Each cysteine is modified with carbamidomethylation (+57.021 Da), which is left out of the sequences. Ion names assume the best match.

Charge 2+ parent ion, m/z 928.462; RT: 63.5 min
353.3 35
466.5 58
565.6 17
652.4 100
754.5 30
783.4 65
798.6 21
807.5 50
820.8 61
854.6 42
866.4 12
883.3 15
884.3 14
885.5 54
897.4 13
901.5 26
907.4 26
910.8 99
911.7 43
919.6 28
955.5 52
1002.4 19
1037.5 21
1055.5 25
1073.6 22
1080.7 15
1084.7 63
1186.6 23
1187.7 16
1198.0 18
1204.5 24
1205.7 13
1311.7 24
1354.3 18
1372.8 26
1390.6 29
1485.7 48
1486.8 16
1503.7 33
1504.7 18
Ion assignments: y3 353.3; y4 466.5; y5 565.6; y6 652.4; y7 783.4; y8 854.6; y9 955.5; y10 1084.7; y12 1311.7; y14 1485.7; y15 2+ 807.5; b8 901.5; b9 1002.4; b10 1073.6; b11 1204.5; b13 1390.6; b14 1503.7; y15-H2O 2+ 798.6; b7-H2O 754.5; b8-H2O 883.3; b10-H2O 1055.5; b11-H2O 1186.6; b13-H2O 1372.8; parent-H2O 2+ 919.6; b11-H2O iso1 1187.7; b11 iso1 1205.7; b14 iso1 1504.7
Sequences that fit:
* EIQSSNLETAMSVIGDR[Label:13C(6)] [0.99]
Formula: C69[13C]6H128N22O30S
Calculated monoisotopic mass: 1854.9089 Da
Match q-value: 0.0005
Species: Mus musculus
Observed mass: 1854.909 Da
Stretches of unproven order: E1-I2, N6-L7, G15-R17

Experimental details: Sample origin: Mus musculus. The sample: strain: TtT/GF; material: cultured cells; silac mix: vehicle (light) and TGFβ (heavy); fraction: fraction 2. The proteins underwent trypsin digestion. MS used: LTQ Orbitrap. Fragments were measured at unit resolution, so match them within 0.5 m/z.